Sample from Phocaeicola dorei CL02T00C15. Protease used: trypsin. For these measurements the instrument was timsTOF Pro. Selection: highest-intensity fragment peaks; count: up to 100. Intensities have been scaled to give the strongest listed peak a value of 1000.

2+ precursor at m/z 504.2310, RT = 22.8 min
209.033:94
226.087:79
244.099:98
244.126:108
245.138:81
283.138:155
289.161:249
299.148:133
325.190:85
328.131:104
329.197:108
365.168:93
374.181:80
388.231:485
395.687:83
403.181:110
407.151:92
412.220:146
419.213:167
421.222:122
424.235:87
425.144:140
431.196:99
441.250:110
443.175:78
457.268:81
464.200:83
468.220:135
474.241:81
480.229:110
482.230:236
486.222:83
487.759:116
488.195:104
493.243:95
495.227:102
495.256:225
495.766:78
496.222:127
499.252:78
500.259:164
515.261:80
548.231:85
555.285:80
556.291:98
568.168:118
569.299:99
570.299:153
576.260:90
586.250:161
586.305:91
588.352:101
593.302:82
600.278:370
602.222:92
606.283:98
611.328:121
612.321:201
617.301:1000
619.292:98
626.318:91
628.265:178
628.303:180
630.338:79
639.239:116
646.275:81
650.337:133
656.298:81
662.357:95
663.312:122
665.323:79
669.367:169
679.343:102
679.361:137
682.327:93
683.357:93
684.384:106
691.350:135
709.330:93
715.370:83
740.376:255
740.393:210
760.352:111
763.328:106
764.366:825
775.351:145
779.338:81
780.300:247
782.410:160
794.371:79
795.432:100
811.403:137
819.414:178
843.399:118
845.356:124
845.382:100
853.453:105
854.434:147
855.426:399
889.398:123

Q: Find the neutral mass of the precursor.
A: The m/z less the proton mass (1.00728), all multiplied by 2, is 1006.447 Da.

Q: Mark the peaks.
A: y2 (289.161), y3 (388.231), y5 (617.301), y6 (764.366), y4-NH3 (486.222), y5-NH3 (600.278), y6-NH3(2+) (374.181), y7-NH3(2+) (431.196), b2-H2O (226.087), b5-H2O (602.222), precursor-H2O(2+) (495.227)

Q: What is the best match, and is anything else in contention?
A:
1. ENFNDVNR - 0.95

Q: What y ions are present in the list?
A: y2, y3, y5 and y6.